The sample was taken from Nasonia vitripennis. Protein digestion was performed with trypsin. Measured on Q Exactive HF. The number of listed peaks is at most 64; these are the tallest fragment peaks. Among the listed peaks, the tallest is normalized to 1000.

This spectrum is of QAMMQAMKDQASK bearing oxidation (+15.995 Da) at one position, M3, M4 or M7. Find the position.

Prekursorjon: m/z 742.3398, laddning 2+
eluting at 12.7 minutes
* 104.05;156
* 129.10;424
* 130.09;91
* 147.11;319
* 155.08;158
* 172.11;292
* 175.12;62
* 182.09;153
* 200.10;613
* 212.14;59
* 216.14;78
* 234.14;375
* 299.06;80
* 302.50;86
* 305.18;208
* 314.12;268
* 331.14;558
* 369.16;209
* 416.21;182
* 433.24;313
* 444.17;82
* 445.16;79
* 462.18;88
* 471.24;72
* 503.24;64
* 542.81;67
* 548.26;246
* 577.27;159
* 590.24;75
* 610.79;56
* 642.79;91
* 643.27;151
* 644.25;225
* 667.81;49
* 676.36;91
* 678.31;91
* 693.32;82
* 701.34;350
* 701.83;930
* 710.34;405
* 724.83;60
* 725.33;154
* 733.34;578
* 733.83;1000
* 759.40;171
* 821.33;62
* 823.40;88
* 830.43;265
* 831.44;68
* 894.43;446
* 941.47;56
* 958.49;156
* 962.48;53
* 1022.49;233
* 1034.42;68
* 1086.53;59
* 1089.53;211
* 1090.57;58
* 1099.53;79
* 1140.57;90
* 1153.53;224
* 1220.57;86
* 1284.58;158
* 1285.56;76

ion(s): b4 at 462.18, y8 at 894.43 and y9 at 1022.49 | fits: M7 | does not fit: M4. What is seen for b3 at 331.14, y8 at 894.43 and y9 at 1022.49 fits M7 and does not fit M3. The modified residue is M7: QAMMQAM[Oxidation]KDQASK.

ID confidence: 99%
Assignments: imm M at 104.05, y1-H2O at 129.10, y1-NH3 at 130.09, y1 at 147.11, a2 at 172.11, b2-H2O at 182.09, b2 at 200.10, y2-H2O at 216.14, y2 at 234.14, y3 at 305.18, b3-NH3 at 314.12, b3 at 331.14, y4-NH3 at 416.21, y4 at 433.24, b4-H2O at 444.17, b4-NH3 at 445.16, b4 at 462.18, y9-NH3++ at 503.24, y5 at 548.26, y10++ at 577.27, b5 at 590.24, y11-CH4SO++ at 610.79, y11++ at 642.79, b6-H2O at 643.27, b6-NH3 at 644.25, y6 at 676.36, y12++ at 678.31, prec-CH4SO++ at 710.34, prec-H2O++ at 733.34, prec-NH3++ at 733.83, y7-CH4SO at 759.40, y7 at 823.40, y8 at 894.43, y9-CH4SO at 958.49, y9 at 1022.49, b9-NH3 at 1034.42, y10-CH4SO at 1089.53, y10 at 1153.53, y11-CH4SO at 1220.57, y11 at 1284.58